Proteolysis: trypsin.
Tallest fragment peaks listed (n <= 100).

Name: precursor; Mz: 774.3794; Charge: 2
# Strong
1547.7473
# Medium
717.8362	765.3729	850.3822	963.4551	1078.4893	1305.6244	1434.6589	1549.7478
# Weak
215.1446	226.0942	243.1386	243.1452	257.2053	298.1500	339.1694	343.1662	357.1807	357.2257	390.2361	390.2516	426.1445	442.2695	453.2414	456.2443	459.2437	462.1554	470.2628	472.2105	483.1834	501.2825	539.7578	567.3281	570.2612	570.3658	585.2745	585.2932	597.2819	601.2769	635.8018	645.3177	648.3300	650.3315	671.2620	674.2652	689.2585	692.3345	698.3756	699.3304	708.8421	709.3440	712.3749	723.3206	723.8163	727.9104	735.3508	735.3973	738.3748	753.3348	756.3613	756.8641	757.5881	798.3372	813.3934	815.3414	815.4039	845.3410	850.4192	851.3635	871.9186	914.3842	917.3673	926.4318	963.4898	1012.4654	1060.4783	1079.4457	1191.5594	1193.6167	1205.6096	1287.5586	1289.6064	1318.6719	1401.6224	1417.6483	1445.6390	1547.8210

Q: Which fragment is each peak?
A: {"parent": 1547.7473, "y9": 1078.4893, "y11": 1305.6244, "y7": 850.3822, "y12": 1434.6589, "parent-H2O(2+)": 765.3729, "y12(2+)": 717.8362, "y8": 963.4551, "y6": 735.3508, "b6": 698.3756, "b4": 470.2628, "b3": 357.1807, "b2": 243.1386, "b5": 585.2932, "y10": 1191.5594, "b7": 813.3934, "internal NIDL": 456.2443, "y9(2+)": 539.7578, "y3": 390.2361, "y12-H2O(2+)": 708.8421, "b4-NH3": 453.2414, "y5": 648.3300, "a4": 442.2695, "b3-H2O": 339.1694, "y12-NH3": 1417.6483, "y9-H2O": 1060.4783, "b9-NH3": 1012.4654, "b12": 1401.6224}

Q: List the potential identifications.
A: IENIDLDSEEDKK
Probability correct: 0.99

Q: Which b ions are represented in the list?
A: b2, b3, b4, b5, b6, b7 and b12.

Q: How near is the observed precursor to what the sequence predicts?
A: The error is +5.2 ppm relative to the theoretical m/z of 774.3754.

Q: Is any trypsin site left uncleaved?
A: Cleavage was missed after K12, for a total of 1.